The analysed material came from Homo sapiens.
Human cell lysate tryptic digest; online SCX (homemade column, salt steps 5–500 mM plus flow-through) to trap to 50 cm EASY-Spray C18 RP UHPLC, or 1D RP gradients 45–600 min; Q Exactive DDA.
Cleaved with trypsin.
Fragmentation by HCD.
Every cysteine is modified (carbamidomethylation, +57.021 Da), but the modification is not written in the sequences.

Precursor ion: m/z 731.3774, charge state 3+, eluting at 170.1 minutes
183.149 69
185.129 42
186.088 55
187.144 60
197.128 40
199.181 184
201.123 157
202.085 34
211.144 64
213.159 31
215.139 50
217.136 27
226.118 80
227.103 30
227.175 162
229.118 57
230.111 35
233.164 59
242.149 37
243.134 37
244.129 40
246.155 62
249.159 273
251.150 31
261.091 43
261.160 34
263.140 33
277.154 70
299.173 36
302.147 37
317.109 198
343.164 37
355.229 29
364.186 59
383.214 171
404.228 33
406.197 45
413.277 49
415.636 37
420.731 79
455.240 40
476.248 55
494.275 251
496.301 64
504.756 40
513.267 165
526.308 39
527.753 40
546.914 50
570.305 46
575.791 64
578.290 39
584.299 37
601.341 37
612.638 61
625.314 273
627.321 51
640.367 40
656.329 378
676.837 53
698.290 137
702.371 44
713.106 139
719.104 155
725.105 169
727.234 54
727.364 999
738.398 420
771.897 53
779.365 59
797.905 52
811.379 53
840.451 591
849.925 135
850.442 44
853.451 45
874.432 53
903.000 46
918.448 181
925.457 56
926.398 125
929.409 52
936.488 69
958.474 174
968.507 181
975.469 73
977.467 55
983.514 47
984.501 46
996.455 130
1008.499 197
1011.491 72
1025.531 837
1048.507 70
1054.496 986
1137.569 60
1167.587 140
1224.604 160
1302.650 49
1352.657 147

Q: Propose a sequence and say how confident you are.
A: [+43.0058]-SLLHMISNDIGQLACLHAR [very high, 99%]

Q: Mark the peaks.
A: y2+ = 246.16 | y3+ = 383.21 | y4+ = 496.30 | y5+ = 656.33 | y6+ = 727.36 | y6++ = 364.19 | y7+ = 840.45 | y7++ = 420.73 | y8+ = 968.51 | y9+ = 1025.53 | y9++ = 513.27 | y11++ = 627.32 | y15++ = 849.93 | y16++ = 918.45 | y16+++ = 612.64 | b2+ = 244.13 | b4+ = 494.28 | b5+ = 625.31 | b6+ = 738.40 | b9+ = 1054.50 | b9++ = 527.75 | b10+ = 1167.59 | b10++ = 584.30 | b11+ = 1224.60 | b12+ = 1352.66 | b12++ = 676.84 | y8-NH3++ = 476.25 | y9-NH3+ = 1008.50 | y9-NH3++ = 504.76 | b2-H2O+ = 226.12 | b10-NH3++ = 575.79 | int(LA) = 185.13 | int(GQ) = 186.09 | int(LL-CO) = 199.18 | int(IS) = 201.12 | int(LL) = 227.18 | int(DI) = 229.12 | int(QL) = 242.15 | int(LH) = 251.15 | int(IGQ) = 299.17 | int(SND) = 317.11